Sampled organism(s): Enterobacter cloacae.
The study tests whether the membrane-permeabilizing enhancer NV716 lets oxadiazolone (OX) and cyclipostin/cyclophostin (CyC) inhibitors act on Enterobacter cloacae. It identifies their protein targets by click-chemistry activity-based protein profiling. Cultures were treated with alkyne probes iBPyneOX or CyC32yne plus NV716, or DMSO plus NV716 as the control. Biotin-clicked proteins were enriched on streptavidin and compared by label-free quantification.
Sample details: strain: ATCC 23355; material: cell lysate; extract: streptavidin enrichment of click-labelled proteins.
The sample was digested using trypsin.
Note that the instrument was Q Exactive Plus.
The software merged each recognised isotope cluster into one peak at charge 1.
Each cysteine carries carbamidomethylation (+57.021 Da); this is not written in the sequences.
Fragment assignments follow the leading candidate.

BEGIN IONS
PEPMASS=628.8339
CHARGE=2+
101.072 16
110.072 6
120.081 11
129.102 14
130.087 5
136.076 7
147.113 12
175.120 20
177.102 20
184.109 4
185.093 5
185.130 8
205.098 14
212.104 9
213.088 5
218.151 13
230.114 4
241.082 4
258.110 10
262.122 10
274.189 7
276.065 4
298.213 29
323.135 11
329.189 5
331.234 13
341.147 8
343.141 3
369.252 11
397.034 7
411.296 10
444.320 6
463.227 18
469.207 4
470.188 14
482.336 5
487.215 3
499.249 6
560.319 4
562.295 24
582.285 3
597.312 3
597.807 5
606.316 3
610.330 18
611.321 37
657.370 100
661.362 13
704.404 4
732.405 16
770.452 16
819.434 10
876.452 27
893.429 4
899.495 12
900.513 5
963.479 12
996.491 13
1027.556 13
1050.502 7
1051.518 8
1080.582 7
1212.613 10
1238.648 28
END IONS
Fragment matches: y1 +R 175.120, y2 +V 274.189, y5 +GTQ 560.319, y6 +P 657.370, y6^2 329.189, y7 +L 770.452, y8 +E 899.495, y9 +Q 1027.556, b2 +QT 230.114, b4 +QE 487.215, b2-H2O 212.104, b2-NH3 213.088, b3-NH3 341.147, b4-H2O 469.207, b4-NH3 470.188, b5-H2O 582.285, a1 101.072
Best match: QTQELPGTQVR (confidence 99%)
PTMs: none
Elemental formula: C52H89N17O19
Precursor error: +0.9 ppm
Bonds covered: 7 of 10
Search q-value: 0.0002
Precursor neutral mass: 1255.653 Da
Residues whose order the peaks leave open: Q1-T2, G7-Q9